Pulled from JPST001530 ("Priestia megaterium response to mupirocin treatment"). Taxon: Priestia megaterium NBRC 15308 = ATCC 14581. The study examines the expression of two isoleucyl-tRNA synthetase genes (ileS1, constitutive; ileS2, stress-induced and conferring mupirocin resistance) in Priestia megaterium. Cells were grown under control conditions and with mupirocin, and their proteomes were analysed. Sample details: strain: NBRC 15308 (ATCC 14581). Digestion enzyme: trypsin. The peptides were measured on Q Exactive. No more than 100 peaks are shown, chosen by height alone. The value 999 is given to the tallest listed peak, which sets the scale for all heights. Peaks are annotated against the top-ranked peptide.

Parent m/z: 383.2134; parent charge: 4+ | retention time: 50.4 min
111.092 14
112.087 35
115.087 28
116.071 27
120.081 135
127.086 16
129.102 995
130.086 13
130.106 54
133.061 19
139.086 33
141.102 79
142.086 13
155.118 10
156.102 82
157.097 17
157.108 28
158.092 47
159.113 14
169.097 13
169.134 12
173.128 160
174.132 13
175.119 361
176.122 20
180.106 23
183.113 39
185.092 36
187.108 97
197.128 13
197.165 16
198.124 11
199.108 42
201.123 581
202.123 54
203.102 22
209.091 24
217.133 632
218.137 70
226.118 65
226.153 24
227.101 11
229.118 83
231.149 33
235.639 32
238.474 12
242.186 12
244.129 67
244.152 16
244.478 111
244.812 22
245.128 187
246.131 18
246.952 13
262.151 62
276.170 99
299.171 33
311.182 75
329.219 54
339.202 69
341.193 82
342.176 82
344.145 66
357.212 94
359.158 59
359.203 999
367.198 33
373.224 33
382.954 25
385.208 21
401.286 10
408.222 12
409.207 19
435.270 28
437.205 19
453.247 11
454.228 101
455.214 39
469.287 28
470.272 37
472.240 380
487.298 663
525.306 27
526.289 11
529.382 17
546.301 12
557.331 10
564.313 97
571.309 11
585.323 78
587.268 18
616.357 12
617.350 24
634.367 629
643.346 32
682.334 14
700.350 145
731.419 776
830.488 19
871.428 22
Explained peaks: y1 +R (175.119), y2 +S (262.151), y3 +P (359.203), y3^2 (180.106), y4 +K (487.298), y4^2 (244.152), y5 +F (634.367), y6 +P (731.419), y6^3 (244.478), y7 +V (830.488), b2 +DI (229.118), b3 +K (357.212), b4 +D (472.240), b5 +I (585.323), b6 +D (700.350), y1-18 (157.108), y1-17 (158.092), y3-18 (341.193), y3-17 (342.176), y4-18 (469.287), y4-17 (470.272), y4-17^2 (235.639), y5-18 (616.357), b3-18 (339.202), b4-18 (454.228), b4-17 (455.214), b6-18 (682.334), a2 (201.123), a3 (329.219), a5 (557.331), internal PS-28 (157.097), internal VP-28 (169.134), internal PS (185.092), internal VP (197.128), internal PF-28 (217.133), internal KP (226.153), internal IK (242.186), internal KD (244.129), internal PF (245.128), internal FK (276.170), internal DID (344.145), internal PFK (373.224), immonium R-17 (112.087), immonium F (120.081), y1 13C (176.122), internal PF-28 13C (218.137), y6^3 13C (244.812), internal PF 13C (246.131)
Peptide call: DIKDIDVPFKPSR (99%)
Modifications: none
Cleavages seen: 11 of 12
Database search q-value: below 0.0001
Observed mass: 1528.824 Da